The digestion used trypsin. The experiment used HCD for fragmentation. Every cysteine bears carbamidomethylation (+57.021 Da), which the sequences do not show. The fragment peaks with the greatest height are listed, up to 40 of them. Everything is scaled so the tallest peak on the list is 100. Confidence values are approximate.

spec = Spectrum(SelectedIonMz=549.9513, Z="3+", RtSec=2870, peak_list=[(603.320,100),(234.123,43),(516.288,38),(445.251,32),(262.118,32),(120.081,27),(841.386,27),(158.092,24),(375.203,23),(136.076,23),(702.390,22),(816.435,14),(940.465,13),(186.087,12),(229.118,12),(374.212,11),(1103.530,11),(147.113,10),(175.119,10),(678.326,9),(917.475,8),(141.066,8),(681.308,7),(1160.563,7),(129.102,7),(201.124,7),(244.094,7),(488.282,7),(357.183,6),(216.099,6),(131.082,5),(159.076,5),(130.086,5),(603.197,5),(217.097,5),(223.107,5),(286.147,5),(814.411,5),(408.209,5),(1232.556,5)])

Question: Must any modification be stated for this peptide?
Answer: No, none.

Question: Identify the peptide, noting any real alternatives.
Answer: NFILDQTNVSAAAQR [0.99]

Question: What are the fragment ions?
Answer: [(120.081, "Imm-F"), (131.082, "int SA-CO"), (141.066, "int SA-H2O"), (158.092, "y1-NH3"), (159.076, "int SA"), (175.119, "y1"), (201.124, "int LD-CO"), (216.099, "int TN"), (229.118, "int LD"), (234.123, "a2"), (244.094, "int DQ"), (262.118, "b2"), (286.147, "y2-NH3"), (374.212, "y3"), (375.203, "b3"), (445.251, "y4"), (488.282, "b4"), (516.288, "y5"), (702.390, "y7"), (814.411, "b7-H2O"), (816.435, "y8"), (917.475, "y9"), (1160.563, "y11")]